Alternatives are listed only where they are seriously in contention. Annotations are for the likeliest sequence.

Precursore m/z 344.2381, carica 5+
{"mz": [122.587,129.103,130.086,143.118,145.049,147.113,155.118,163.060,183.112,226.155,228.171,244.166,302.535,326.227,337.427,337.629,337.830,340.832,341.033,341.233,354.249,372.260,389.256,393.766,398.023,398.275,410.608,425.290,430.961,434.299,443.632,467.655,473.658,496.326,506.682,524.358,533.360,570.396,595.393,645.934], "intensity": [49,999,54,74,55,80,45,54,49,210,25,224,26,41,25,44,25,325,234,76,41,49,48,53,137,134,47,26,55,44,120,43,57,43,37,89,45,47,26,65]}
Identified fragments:
y1-18 129.103
precursor-17(5+) 340.832
precursor-17(5+) isotope 341.033
y2 244.166
y2-18 226.155
y7(2+) 398.275
b5 524.358
y1 147.113
y6-17(2+) 341.233
y12(2+) 645.934
y13(3+) 473.658
y12(3+) 430.961
y1-17 130.086
y2(2+) 122.587
y3 372.260
b2-17 183.112
b8-17(2+) 389.256
y5 570.396
y10(2+) 533.360
int(PKAAK) 496.326
y3-18 354.249
y14(3+) 506.682
int(KPKA) 425.290
Hits: {"KAVKPKAAKPKVVKPK": 0.99}
Theoretical neutral mass: 1716.1502 Da
Mass error: +2.3 ppm
Matched intensity: 77%
Cleavages seen: 10 of 15
Protein's organism: Homo sapiens

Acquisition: The analysed material came from Homo sapiens. Experimental condition: material: breast milk. Fragmentation was carried out by HCD.